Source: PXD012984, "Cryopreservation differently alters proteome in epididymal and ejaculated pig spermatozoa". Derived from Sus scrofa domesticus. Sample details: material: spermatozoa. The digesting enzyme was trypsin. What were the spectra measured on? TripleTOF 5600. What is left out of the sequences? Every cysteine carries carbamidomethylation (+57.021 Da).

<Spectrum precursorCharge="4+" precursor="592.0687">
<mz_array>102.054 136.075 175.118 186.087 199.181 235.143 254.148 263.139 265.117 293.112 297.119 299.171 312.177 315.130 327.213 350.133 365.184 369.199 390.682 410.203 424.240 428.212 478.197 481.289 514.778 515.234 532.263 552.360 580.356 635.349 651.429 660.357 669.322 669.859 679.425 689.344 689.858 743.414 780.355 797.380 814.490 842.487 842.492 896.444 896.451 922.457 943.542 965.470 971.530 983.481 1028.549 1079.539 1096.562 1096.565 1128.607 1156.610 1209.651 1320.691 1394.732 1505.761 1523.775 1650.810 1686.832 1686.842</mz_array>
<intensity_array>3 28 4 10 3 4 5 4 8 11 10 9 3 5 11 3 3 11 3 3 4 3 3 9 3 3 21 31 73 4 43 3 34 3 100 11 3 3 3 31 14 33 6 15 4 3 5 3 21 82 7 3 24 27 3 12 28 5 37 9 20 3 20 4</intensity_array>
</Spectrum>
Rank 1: GLRPGVVYEGQLISVQHYGHR (firm)
Mods: none; Monoisotopic mass: 2364.2451 Da; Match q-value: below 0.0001; Observed mass: 2364.246 Da; Order not fixed by the main ion series: G1-R3, P4-G5
Peak annotations: 102.054 is imm(E); 136.075 is imm(Y); 175.118 is y1; 186.087 is internal GQ; 235.143 is internal VY-CO; 254.148 is internal PGV; 263.139 is internal VY; 265.117 is internal YE-CO; 293.112 is internal YE; 297.119 is internal EGQ-H2O; 299.171 is internal GQL; 312.177 is y2; 315.130 is internal EGQ; 327.213 is b3; 350.133 is internal YEG; 369.199 is y3; 390.682 is y6-NH3++; 428.212 is internal EGQL; 481.289 is b5; 514.778 is b10++; 515.234 is y4-NH3; 532.263 is y4; 552.360 is a6; 580.356 is b6; 635.349 is b12++; 651.429 is a7; 660.357 is y11-H2O++; 669.322 is y5; 679.425 is b7; 780.355 is y6-NH3; 797.380 is y6; 814.490 is a8; 842.487 is b8; 896.451 is y7; 965.470 is y8-H2O; 971.530 is b9; 983.481 is y8; 1028.549 is b10; 1079.539 is y9-NH3; 1096.565 is y9; 1156.610 is b11; 1209.651 is y10; 1320.691 is y11-NH3; 1394.732 is y12; 1505.761 is y13-H2O; 1523.775 is y13; 1686.832 is y14